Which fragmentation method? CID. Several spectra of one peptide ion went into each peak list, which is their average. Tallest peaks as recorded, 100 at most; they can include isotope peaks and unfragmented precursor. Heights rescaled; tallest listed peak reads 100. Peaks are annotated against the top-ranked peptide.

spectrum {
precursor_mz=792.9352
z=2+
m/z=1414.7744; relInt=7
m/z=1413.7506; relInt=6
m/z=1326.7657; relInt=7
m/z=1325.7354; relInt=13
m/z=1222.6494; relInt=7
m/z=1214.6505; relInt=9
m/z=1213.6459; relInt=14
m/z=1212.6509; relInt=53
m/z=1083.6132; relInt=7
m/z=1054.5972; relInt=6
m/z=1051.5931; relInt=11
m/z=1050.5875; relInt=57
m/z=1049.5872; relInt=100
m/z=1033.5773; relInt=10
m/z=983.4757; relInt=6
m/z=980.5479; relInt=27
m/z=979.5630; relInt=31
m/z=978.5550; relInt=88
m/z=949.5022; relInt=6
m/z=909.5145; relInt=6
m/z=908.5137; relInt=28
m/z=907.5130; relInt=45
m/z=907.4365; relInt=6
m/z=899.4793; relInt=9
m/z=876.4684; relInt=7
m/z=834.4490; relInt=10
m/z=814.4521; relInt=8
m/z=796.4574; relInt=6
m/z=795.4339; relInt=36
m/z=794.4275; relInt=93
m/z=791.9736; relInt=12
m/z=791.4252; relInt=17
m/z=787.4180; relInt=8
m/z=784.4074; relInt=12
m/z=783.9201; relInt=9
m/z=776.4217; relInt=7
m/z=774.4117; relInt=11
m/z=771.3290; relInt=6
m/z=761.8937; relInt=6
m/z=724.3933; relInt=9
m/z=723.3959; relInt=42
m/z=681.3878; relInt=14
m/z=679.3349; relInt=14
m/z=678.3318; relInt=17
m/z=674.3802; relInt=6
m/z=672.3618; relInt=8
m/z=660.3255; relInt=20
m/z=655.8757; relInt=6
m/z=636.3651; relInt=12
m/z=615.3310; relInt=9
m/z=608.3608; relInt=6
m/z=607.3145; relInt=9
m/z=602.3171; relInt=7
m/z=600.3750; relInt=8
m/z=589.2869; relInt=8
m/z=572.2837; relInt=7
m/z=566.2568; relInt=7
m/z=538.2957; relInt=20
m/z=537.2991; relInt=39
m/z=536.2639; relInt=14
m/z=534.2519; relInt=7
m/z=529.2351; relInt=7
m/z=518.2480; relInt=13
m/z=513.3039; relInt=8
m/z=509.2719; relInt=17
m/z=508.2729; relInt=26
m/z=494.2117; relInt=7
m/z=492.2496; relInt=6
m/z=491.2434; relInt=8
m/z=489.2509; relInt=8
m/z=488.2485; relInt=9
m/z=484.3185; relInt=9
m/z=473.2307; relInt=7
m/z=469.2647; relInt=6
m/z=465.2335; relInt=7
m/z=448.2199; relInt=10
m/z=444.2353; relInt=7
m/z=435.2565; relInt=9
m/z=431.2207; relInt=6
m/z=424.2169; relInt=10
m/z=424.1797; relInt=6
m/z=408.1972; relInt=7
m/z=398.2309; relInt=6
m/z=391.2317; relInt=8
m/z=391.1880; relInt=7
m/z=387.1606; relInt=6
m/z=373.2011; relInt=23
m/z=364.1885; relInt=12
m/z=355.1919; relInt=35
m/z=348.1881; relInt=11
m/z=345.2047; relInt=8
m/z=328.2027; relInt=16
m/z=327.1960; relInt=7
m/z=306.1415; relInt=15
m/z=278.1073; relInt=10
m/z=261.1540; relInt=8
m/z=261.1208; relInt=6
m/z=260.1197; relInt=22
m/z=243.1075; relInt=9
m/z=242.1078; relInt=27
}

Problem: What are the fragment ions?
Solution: 261.1540 [y2], 424.2169 [y3], 537.2991 [y4], 636.3651 [y5], 723.3959 [y6], 907.5130 [y8], 978.5550 [y9], 1049.5872 [y10], 1212.6509 [y11], 1325.7354 [y12], 260.1197 [b3], 373.2011 [b4], 536.2639 [b5], 607.3145 [b6], 678.3318 [b7], 949.5022 [b10], 776.4217 [y7-H2O], 242.1078 [b3-H2O], 355.1919 [b4-H2O], 518.2480 [b5-H2O], 589.2869 [b6-H2O], 660.3255 [b7-H2O], 345.2047 [a4], 508.2729 [a5], 783.9201 [precursor-H2O 2+], 784.4074 [precursor-NH3 2+], 278.1073 [internal YN], 306.1415 [internal YAA], 327.1960 [internal AALA], 348.1881 [internal LYA], 364.1885 [internal SLY], 391.1880 [internal LYN], 243.1075 [b3-H2O isotope], 261.1208 [b3 isotope], 509.2719 [a5 isotope], 538.2957 [y4 isotope], 679.3349 [b7 isotope], 724.3933 [y6 isotope], 908.5137 [y8 isotope], 909.5145 [y8 2nd isotope], 979.5630 [y9 isotope], 1050.5875 [y10 isotope], 1051.5931 [y10 2nd isotope], 1213.6459 [y11 isotope], 1214.6505 [y11 2nd isotope]

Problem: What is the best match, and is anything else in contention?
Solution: TASLYAALASVLYNK
Estimated confidence: 99%

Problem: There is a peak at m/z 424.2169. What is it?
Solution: The ion y3 accounts for m/z 424.2169: the last 3 residues (YNK), charge 1+.

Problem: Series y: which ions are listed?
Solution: y2, y3, y4, y5, y6, y8, y9, y10, y11 and y12.